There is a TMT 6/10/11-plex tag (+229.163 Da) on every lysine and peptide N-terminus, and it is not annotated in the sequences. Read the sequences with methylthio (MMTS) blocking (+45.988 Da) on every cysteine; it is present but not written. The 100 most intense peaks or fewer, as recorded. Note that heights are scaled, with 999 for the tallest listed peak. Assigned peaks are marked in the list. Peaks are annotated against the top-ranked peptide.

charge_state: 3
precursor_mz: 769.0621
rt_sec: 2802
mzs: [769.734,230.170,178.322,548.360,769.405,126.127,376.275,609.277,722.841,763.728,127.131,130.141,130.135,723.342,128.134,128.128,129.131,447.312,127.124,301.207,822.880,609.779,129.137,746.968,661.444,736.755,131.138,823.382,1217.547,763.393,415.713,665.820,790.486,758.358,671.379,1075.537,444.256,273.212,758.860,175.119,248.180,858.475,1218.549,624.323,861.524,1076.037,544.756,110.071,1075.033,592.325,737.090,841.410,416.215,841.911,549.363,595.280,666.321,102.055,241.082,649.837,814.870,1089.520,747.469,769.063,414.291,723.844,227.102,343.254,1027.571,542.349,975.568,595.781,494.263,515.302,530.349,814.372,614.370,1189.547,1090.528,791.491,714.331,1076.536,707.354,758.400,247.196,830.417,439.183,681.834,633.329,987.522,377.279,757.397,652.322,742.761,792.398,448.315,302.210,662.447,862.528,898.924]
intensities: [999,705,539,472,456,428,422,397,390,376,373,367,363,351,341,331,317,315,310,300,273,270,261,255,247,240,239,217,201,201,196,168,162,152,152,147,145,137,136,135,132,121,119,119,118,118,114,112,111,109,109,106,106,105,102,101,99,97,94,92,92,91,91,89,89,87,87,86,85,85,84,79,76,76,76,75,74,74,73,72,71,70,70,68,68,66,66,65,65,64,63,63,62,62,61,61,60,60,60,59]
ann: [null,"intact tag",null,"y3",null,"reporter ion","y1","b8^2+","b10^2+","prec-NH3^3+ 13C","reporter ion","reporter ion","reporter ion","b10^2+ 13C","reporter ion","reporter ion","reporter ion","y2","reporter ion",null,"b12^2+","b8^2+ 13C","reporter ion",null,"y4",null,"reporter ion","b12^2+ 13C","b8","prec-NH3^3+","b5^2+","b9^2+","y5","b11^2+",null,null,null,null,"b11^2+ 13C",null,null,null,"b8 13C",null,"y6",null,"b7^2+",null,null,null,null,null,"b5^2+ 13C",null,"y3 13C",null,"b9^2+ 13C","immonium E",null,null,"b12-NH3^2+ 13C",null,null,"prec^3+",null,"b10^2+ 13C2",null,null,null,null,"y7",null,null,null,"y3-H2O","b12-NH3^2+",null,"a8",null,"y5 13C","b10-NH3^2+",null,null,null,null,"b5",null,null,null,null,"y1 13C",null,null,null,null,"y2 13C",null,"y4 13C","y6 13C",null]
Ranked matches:
1. ERAEDEEEINAELTAK	firm
PTMs: only the fixed ones | Chemical formula: C91[13C]8H163N23[15N]2O37 | Theoretical neutral mass: 2304.1851 Da | Precursor error: -8.9 ppm | Matched intensity: 61% | Cleavages seen: 10 of 15 | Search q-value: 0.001 | Peptide ends: one end was not made by the enzyme | Order not fixed by the main ion series: E1-D5

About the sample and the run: The biological material was derived from Mus musculus. The sample: strain: C57BL/6J; material: quadriceps muscle; extract: TiO2 phosphopeptide enrichment (acetyl-lysine flow-through); sex: female; mixed groups: young, aged, aged + Corylin, pooled reference. The proteins had been digested by trypsin. Data were collected on Orbitrap Fusion Lumos.